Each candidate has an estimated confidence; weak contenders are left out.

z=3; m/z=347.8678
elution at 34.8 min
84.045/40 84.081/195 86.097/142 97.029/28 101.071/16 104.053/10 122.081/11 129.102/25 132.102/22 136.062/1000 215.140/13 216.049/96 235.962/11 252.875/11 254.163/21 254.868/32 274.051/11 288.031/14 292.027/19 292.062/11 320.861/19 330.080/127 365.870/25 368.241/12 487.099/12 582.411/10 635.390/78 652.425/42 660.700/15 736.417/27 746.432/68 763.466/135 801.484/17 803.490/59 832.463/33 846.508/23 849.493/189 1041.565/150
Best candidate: KPRPGVQM[Oxidation]L
Posterior probability: 90%
Mods: oxidation on M8
Chemical formula: C45H80N14O12S
Precursor mass error: +1.4 ppm
Cleavages seen: 3 of 8
Taxon: Homo sapiens
Neutral mass: 1040.582 Da
Annotated peaks: 132.102 -> y1 | 635.390 -> b6 | 763.466 -> b7 | 215.140 -> y2-CH4SO | 849.493 -> y8-CH4SO | 746.432 -> b7-NH3 | 84.045 -> immonium Q-NH3 | 84.081 -> immonium K-NH3 | 86.097 -> immonium L/I | 101.071 -> immonium Q | 104.053 -> immonium M

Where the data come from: Source species: Homo sapiens. The sample: extract: MHC class I immunoprecipitated peptides. Protease: none. The measurements were made on orbitrap.